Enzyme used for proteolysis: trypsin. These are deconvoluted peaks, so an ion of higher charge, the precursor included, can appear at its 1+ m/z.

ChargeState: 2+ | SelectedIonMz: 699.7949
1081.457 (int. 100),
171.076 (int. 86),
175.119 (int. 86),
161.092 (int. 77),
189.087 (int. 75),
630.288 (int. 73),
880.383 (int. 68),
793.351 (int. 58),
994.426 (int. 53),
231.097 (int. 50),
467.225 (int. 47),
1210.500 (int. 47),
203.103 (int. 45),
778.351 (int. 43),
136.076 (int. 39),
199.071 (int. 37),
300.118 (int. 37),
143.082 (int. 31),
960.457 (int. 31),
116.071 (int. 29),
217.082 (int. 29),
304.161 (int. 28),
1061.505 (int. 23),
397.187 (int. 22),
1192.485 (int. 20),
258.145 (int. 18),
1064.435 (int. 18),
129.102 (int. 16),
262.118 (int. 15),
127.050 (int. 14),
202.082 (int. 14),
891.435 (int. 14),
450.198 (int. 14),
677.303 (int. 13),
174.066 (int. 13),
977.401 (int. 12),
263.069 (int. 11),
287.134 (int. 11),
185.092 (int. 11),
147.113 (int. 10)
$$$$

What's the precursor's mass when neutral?
1397.575 Da, found by subtracting 1.00728 from the m/z and multiplying the difference by 2.

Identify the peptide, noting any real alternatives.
{"TSESNSYYYER": 0.99}

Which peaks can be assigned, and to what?
175.12 -> y1; 304.16 -> y2; 467.23 -> y3; 630.29 -> y4; 793.35 -> y5; 880.38 -> y6; 994.43 -> y7; 1081.46 -> y8; 1210.50 -> y9; 189.09 -> b2; 287.13 -> y2-NH3; 450.20 -> y3-NH3; 977.40 -> y7-NH3; 1064.44 -> y8-NH3; 1192.49 -> y9-H2O; 171.08 -> b2-H2O; 300.12 -> b3-H2O; 161.09 -> a2; 199.07 -> internal SE-H2O; 202.08 -> internal SN; 217.08 -> internal SE; 136.08 -> imm. Y

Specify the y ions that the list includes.
y1, y2, y3, y4, y5, y6, y7, y8 and y9.

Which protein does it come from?
Uncharacterized protein LOC118280730 isoform X1 (LOC118280730, A0A9R0EZR4, Spodoptera frugiperda), residues 90 to 100 (shared; other genes: 1).

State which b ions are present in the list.
b2.